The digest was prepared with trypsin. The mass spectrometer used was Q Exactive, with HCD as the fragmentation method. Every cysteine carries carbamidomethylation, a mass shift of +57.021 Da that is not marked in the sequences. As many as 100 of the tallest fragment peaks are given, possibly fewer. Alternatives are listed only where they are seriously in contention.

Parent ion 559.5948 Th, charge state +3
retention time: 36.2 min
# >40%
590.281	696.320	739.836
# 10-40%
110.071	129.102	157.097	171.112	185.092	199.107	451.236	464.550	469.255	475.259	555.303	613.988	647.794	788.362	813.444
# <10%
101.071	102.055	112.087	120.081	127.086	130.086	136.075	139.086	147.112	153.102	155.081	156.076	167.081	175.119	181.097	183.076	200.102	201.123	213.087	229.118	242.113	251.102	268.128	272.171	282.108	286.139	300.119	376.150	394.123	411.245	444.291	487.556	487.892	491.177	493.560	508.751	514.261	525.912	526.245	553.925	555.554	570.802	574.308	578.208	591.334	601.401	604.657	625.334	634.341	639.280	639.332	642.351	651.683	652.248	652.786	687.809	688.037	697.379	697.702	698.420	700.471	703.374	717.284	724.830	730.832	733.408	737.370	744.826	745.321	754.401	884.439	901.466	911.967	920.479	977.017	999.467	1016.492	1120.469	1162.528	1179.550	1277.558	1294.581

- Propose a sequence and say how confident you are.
  1) TPSPDYDFYYRPR - confident, 99%

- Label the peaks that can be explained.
  - y10++, 696.320
- y11++, 739.836
- y8++, 590.281
- y6++, 451.236
- y9++, 647.794
- b2, 199.107
- y10+++, 464.550
- a2, 171.112
- int PS-CO, 157.097
- int PS, 185.092
- y12++, 788.362
- y2, 272.171
- y6, 901.466
- int PD, 213.087
- y7++, 508.751
- int PDYD, 491.177
- immonium Y, 136.075
- y1, 175.119
- y10-NH3++, 687.809
- y5-NH3, 737.370
- y4-NH3, 574.308
- immonium F, 120.081
- b3, 286.139
- y7-NH3, 999.467
- y6-NH3, 884.439
- y11-H2O++, 730.832
- y9-NH3, 1277.558
- y4, 591.334
- b3-H2O, 268.128
- int SPD, 300.119
- y12+++ 13C, 526.245
- y8-NH3, 1162.528
- y12+++, 525.912
- int SPD-H2O, 282.108
- y9-NH3++, 639.280
- y7, 1016.492
- b2-H2O, 181.097
- y5, 754.401
- int PDY, 376.150
- y11+++, 493.560
- y9, 1294.581
- y8, 1179.550
- int PS-H2O, 167.081
- y3-NH3, 411.245
- int DYD, 394.123
- immonium R-NH3, 112.087